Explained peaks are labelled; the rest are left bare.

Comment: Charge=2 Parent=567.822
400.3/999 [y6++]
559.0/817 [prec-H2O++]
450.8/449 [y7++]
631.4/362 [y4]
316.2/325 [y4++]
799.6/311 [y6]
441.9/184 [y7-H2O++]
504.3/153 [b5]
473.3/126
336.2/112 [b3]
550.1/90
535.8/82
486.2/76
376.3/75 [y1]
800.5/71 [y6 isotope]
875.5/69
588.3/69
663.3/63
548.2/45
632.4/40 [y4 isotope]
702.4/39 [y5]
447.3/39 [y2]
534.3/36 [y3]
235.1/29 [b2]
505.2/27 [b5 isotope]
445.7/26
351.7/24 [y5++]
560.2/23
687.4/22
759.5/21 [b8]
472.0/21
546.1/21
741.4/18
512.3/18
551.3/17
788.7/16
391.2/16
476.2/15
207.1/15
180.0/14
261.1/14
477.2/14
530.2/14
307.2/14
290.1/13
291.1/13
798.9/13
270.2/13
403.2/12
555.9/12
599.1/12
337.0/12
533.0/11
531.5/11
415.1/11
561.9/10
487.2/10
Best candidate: YATPAPSAK(+229.16) [near certain, 99%]
PTMs: a TMT 6/10/11-plex tag on K9; Elemental formula: C49[13C]4H84N11[15N]O15; Explained intensity: 79%; Bonds covered: 7 of 8; Protein match: Dihydropyrimidinase-related protein 1 (CRMP1, Q14194); Protein positions: 512-520; Taxon: Homo sapiens; Neutral mass: 1133.629 Da; Order not fixed by the main ion series: Y1-A2

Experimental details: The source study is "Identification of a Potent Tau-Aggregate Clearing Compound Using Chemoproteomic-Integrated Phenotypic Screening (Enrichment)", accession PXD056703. Sample organism: Homo sapiens. Recorded for this sample: strain: SH-SY5Y; material: cell lysate; extract: streptavidin enrichment of probe-labelled proteins. Protein digestion was performed with trypsin. Peptides were fragmented with CID and the spectra were recorded on Orbitrap Fusion Lumos. MS2 resolution: low (0.5 m/z tolerance).